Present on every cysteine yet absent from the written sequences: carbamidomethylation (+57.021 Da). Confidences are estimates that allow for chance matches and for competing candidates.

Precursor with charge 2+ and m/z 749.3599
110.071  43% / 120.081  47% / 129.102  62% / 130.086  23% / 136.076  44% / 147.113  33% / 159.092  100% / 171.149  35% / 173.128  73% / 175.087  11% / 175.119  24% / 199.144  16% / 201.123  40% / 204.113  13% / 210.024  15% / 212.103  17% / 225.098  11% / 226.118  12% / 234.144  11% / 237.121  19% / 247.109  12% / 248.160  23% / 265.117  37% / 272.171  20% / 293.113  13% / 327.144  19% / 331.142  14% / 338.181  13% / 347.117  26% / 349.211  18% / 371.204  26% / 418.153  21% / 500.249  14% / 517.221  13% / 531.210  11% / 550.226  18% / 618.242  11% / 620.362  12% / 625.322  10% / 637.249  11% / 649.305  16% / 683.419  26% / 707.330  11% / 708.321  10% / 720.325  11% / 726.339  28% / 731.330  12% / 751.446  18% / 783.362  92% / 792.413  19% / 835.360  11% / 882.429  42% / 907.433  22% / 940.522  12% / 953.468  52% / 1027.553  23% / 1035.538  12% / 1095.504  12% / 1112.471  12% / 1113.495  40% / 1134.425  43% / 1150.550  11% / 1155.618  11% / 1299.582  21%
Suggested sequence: VVWCAVGPEEHSK
Confidence: 99%
Modified residues: only the fixed ones; Share of listed intensity explained: 44%
Fragment annotation: 110.07 H immonium, 129.10 y1-H2O, 130.09 y1-NH3, 147.11 y1, 159.09 W immonium, 171.15 a2, 199.14 b2, 234.14 y2, 331.14 internal CAV, 371.20 y3, 418.15 internal WCA, 500.25 y4, 517.22 internal VWCA, 726.34 y6, 783.36 y7, 882.43 y8, 953.47 y9, 1113.50 y10, 1299.58 y11

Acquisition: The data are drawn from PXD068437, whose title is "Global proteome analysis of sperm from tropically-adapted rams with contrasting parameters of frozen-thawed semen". The sample originates from Ovis aries. The protein sample was treated with trypsin for digestion. Recorded on Q Exactive Plus.